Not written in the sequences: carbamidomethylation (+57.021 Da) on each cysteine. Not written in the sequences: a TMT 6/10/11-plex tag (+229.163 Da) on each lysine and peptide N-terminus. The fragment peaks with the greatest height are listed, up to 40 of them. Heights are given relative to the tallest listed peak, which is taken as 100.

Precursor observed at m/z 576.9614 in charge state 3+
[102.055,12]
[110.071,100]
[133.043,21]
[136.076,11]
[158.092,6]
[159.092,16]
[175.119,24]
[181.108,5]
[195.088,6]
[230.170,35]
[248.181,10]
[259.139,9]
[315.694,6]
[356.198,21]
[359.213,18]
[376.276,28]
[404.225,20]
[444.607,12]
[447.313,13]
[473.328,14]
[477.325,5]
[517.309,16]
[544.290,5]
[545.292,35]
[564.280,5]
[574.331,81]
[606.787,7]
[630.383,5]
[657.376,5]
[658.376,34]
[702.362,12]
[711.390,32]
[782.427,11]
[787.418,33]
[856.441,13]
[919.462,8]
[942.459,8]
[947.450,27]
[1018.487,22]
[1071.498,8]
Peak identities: 175.119 = y_1+; 404.225 = y_4+; 517.309 = y_5+; 574.331 = y_6+; 711.390 = y_7+; 356.198 = y_7++; 782.427 = y_8+; 942.459 = y_9+; 1071.498 = y_10+; 359.213 = b_1+; 545.292 = b_2+; 658.376 = b_3+; 787.418 = b_4+; 947.450 = b_5+; 1018.487 = b_6+; 606.787 = b_8++; 158.092 = y_1-NH3+; 259.139 = y_2-NH3+; 630.383 = a_3+; 195.088 = int(HG); 102.055 = E immonium; 110.071 = H immonium; 133.043 = C(cam) immonium; 159.092 = W immonium; 230.170 = intact tag
Suggested sequence: EWIECAHGIGATR
Probability correct: 99%
Mods: only the fixed ones | Elemental formula: C72[13C]4H118N21[15N]O22S | Calculated monoisotopic mass: 1727.8616 Da | Mass error: +0.4 ppm | Cleavages seen: 10 of 12 | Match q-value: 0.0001 | Measured neutral mass: 1727.862 Da | Order not shown by the fragments: G10-T12

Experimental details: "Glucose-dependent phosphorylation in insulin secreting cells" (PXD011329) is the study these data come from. Organism of origin: Rattus norvegicus. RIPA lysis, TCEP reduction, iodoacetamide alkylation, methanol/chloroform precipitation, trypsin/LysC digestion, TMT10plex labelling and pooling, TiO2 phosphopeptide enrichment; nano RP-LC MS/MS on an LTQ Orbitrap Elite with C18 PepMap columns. The protease here was trypsin. MS used: LTQ Orbitrap Elite.